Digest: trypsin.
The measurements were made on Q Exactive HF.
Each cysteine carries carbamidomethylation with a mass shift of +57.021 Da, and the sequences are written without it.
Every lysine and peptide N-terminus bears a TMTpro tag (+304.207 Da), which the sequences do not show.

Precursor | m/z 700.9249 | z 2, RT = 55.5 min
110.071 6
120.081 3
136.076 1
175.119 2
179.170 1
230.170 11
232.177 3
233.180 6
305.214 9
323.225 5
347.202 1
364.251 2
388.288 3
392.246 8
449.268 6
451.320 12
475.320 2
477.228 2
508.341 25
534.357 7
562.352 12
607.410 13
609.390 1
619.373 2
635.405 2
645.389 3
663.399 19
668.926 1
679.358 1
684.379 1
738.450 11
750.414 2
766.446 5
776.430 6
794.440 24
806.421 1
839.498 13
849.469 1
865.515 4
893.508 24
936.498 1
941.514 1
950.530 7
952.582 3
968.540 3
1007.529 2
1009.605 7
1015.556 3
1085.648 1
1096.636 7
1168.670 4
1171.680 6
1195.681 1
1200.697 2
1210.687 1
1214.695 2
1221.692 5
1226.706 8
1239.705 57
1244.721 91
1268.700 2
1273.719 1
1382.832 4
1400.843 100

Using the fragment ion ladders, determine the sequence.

Precursor m/z = 700.9249, charge = 2+, neutral mass = 1399.835 Da.

y ions, from the C-terminus, starting at water plus a proton (19.018):
y1 451.320: +432.302 = K(+304.21)
y2 508.341: +57.021 = G
y3 607.410: +99.069 = V
y4 738.450: +131.040 = M
y5 839.498: +101.048 = T
y6 952.582: +113.084 = L/I
y7 1009.605: +57.023 = G
MH+ minus the last y ion: 391.24 = S with the terminal +304.21

b series, N-terminal residue first, counted from a proton (1.007):
b1 392.246: +391.239 = S with the terminal +304.21
b2 449.268: +57.022 = G
b3 562.352: +113.084 = L/I
b4 663.399: +101.047 = T
b5 794.440: +131.041 = M
b6 893.508: +99.068 = V
b7 950.530: +57.022 = G
Last b ion to whole peptide (MH+, less water): 432.30 = K(+304.21)

Sequence matched: SGLTMVGK (theoretical mass 1399.835 Da). The ladders do not distinguish L from I.

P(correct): 0.99
Peak annotations: 305.21 is cleaved tag, 364.25 is a1, 392.25 is b1, 449.27 is b2, 451.32 is y1, 508.34 is y2, 534.36 is a3, 562.35 is b3, 607.41 is y3, 635.41 is a4, 645.39 is b4-H2O, 663.40 is b4, 738.45 is y4, 766.45 is a5, 776.43 is b5-H2O, 794.44 is b5, 839.50 is y5, 865.52 is a6, 893.51 is b6, 950.53 is b7, 952.58 is y6, 1009.61 is y7, 1400.84 is p